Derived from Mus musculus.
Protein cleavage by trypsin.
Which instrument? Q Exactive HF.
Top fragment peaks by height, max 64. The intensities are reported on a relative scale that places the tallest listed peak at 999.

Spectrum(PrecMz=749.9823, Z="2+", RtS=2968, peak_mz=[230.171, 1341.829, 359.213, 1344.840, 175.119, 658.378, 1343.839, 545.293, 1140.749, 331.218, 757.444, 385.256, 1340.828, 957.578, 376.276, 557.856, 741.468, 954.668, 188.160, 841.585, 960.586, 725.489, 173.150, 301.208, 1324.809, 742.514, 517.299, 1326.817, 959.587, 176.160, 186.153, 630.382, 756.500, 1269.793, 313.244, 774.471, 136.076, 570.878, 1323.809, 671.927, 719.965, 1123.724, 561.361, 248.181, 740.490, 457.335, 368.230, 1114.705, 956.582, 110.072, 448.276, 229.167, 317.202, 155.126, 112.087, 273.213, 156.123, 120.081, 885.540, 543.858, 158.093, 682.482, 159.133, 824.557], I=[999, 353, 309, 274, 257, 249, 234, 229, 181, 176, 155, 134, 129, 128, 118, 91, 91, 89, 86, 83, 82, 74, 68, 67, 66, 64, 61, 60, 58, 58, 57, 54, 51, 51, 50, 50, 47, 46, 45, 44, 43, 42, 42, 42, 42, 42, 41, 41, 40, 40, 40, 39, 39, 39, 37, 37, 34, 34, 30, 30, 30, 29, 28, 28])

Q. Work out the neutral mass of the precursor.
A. That works out to 1497.950 Da: (m/z − 1.00728) × 2.

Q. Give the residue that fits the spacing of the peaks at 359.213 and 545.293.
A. Gap of 186.080 observed, consistent with residue mass 186.079 for tryptophan (W).

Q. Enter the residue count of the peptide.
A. Peptide length = 8 residues.

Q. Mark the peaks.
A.
ion	m/z
y1	175.119
y3	385.256
y4	742.514
y5	841.585
y6	954.668
y7	1140.749
y7(2+)	570.878
b1	359.213
b2	545.293
b3	658.378
b4	757.444
b5	1114.705
b5(2+)	557.856
y1-NH3	158.093
y3-NH3	368.230
y4-NH3	725.489
y5-NH3	824.557
y7-NH3	1123.724
a1	331.218
a2	517.299
a3	630.382
parent-NH3(2+)	741.468
internal-WLVK(tmt)	756.500
imm R-NH3	112.087
intact tag	230.171

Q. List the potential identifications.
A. (tmt)-EWLVK(tmt)PIR
Estimated confidence: firm, 99%

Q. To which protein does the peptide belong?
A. Titin (Ttn, A2ASS6), residues 13095 to 13102.

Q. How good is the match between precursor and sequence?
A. Computed m/z 749.9791, giving +4.2 ppm error.